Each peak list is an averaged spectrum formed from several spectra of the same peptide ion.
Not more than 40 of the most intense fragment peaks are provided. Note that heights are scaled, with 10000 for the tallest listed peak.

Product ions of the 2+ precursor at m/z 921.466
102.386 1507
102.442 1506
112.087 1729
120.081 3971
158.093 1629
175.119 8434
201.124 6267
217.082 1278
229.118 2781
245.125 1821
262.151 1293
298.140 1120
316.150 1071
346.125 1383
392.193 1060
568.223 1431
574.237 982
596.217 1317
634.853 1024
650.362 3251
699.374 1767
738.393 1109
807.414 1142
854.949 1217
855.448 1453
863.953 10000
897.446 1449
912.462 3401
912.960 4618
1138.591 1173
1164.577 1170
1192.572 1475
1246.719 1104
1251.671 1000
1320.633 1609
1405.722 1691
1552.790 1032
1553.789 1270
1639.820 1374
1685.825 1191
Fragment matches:
863.953 → y15++
175.119 → y1+
201.124 → a2+
912.960 → parent-NH3++
120.081 → immonium F
912.462 → parent-H2O++
650.362 → y6+
229.118 → b2+
245.125 → y2-NH3+
112.087 → immonium R-NH3
158.093 → y1-NH3+
1320.633 → b12+
1192.572 → b10+
855.448 → y15-NH3++
568.223 → a5+
596.217 → b5+
262.151 → y2+
854.949 → y15-H2O++
1164.577 → a10+
807.414 → y14++
298.140 → b3-H2O+
1246.719 → y11+
316.150 → b3+
392.193 → y3-NH3+
Leading candidate: DLSEELQILEAGLFSR and a sodium ion in place of a proton (+21.982 Da), position not fixed by the fragments [99%]
Protein match: DNA-directed RNA polymerase subunit beta (rpoB, P0A8V2)

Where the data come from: Organism(s): Escherichia coli. For these spectra the fragmentation method was HCD.